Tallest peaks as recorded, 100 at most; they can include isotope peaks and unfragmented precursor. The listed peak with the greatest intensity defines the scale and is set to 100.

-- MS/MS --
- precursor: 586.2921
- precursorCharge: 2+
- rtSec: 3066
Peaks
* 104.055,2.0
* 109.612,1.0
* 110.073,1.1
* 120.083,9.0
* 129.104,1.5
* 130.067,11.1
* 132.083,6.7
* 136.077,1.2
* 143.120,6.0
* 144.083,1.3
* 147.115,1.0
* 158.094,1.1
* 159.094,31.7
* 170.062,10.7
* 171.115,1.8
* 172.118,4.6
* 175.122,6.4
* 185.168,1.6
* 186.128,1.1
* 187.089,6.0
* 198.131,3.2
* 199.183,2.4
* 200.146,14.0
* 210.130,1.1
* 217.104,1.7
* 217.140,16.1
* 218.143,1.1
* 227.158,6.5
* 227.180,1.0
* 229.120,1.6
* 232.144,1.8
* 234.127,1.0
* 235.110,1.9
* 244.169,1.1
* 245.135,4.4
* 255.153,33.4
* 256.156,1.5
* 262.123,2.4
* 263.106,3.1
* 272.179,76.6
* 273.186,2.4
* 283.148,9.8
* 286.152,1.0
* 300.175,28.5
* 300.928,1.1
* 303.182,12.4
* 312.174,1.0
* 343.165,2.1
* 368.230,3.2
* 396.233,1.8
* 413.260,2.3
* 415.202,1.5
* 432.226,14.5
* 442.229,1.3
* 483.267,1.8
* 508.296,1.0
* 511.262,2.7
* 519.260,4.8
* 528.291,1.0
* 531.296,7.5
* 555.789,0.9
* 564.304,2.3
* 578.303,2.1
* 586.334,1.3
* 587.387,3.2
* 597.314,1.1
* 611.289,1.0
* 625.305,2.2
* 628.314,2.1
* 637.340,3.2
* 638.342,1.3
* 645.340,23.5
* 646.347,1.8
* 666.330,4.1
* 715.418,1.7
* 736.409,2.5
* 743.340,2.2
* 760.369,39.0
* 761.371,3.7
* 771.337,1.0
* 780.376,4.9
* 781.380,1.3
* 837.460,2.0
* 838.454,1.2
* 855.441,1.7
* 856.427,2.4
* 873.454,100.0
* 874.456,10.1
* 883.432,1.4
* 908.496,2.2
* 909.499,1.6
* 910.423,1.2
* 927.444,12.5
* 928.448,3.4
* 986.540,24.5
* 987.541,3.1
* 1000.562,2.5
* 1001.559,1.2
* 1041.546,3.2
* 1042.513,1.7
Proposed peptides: {"MIFNFSAEGR": "probable"}
Mods: none; Elemental formula: C52H78N14O15S; Theoretical neutral mass: 1170.5492 Da; Error: +17.5 ppm; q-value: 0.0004; Precursor neutral mass: 1170.570 Da; Order taken from the database: M1-I2, A7-E8
Matched peaks:
M immonium: 104.06
F immonium: 120.08
y1-NH3: 158.09
y1: 175.12
a2: 217.14
a2 13C: 218.14
y2: 232.14
b2: 245.14
y4-NH3: 415.20
y4: 432.23
y5: 519.26
y6: 666.33
y7: 780.38
y7 13C: 781.38
y8-NH3: 910.42
y8: 927.44
y8 13C: 928.45
Apparently also in the isolation window: WLLDNVEGAR/2 at m/z 586.82, with b2 300.18, y3 303.18, b3 413.26, b4 528.29, y5 531.30, y6 645.34, y7 760.37, y8 873.45, y9 986.54

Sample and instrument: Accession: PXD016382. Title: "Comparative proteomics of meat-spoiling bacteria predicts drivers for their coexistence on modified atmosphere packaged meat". Recorded for this sample: material: bacterial cells; medium: meat simulation medium; time: exponential growth phase. Protease used: trypsin. Measured on Q Exactive HF-X (HCD).